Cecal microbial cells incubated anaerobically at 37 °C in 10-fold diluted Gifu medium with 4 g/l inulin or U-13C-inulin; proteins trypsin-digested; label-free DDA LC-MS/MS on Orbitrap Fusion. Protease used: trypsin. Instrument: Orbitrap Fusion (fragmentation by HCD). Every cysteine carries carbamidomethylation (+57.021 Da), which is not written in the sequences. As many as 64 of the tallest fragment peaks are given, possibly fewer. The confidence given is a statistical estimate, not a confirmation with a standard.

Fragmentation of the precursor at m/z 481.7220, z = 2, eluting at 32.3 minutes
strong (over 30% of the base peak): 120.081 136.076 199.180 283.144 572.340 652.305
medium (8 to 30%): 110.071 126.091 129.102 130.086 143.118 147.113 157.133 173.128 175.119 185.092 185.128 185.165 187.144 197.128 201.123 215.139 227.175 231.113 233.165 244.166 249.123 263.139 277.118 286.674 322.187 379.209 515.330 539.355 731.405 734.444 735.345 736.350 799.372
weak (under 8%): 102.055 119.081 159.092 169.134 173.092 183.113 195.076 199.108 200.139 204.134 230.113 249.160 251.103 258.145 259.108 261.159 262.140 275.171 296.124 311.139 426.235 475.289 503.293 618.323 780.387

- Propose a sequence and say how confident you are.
  YFGTDGFR - very strong, 98%

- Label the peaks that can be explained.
  120.081 [immonium F], 136.076 [immonium Y], 175.119 [y1], 283.144 [a2], 311.139 [b2], 322.187 [y2], 379.209 [y3], 652.305 [y6], 799.372 [y7]

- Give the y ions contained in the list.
  y1, y2, y3, y6 and y7.

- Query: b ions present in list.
  b2.

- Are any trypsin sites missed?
  No, none.